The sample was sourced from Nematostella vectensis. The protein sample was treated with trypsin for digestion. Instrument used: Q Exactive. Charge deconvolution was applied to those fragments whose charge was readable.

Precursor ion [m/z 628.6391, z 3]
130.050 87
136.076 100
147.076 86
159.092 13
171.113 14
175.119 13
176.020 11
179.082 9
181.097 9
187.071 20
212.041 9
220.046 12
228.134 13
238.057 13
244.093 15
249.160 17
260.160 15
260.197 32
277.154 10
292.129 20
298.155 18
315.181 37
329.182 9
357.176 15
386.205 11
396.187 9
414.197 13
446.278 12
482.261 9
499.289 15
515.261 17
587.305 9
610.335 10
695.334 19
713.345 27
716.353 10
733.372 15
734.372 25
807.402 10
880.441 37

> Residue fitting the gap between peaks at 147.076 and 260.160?
That is a gap of 113.084, so it matches leucine or isoleucine (L/I) (residue mass 113.084).

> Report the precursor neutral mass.
Neutral mass: 1882.895 Da; formula: (m/z − 1.00728) × 3.

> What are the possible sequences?
LGGEGLGEYQFDKETLQ
Estimated confidence: very strong, 99%
Close rivals: none in contention

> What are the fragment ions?
136.076 -> Y immonium, 130.050 -> y1-NH3, 147.076 -> y1, 880.441 -> y7, 713.345 -> b8, 187.071 -> internal-GE, 292.129 -> internal-YQ, 695.334 -> b8-H2O, 357.176 -> b4, 244.093 -> internal-GGE, 733.372 -> y6, 260.160 -> y2, 171.113 -> b2, 228.134 -> b3, 414.197 -> b5, 386.205 -> a5, 716.353 -> y6-NH3, 329.182 -> a4, 396.187 -> b5-H2O

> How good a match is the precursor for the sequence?
From the calculated m/z, 628.6389, an error of +0.3 ppm follows.

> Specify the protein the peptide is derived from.
Ferritin (NEMVEDRAFT_v1g123261, A7SM22), residues 146 to 162.